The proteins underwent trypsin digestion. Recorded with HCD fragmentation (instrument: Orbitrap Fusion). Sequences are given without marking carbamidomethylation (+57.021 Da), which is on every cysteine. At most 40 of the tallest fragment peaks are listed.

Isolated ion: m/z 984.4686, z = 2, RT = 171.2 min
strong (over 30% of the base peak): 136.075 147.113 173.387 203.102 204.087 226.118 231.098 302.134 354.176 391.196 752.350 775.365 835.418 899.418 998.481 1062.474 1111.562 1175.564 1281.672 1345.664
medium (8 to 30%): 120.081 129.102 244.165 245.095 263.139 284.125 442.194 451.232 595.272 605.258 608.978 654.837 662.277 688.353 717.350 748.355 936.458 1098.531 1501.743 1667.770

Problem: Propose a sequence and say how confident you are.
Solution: TEATGYGLLYFTDEM(+15.99)LK
Match probability: 99%
Alternatives: none found

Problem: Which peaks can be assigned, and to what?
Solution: 120.08 is F immonium, 129.10 is y1-H2O, 136.08 is Y immonium, 147.11 is y1, 203.10 is a2, 231.10 is b2, 284.13 is b3-H2O, 302.13 is b3, 391.20 is internal-GYGL, 442.19 is b5-H2O, 605.26 is b6-H2O, 662.28 is b7-H2O, 688.35 is y6-CH4SO, 752.35 is y6, 775.37 is b8-H2O, 835.42 is y7-CH4SO, 899.42 is y7, 998.48 is y8-CH4SO, 1062.47 is y8, 1111.56 is y9-CH4SO, 1175.56 is y9, 1281.67 is y11-CH4SO, 1345.66 is y11

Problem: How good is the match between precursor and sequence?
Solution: We calculate m/z 984.4690, so the error is -0.4 ppm.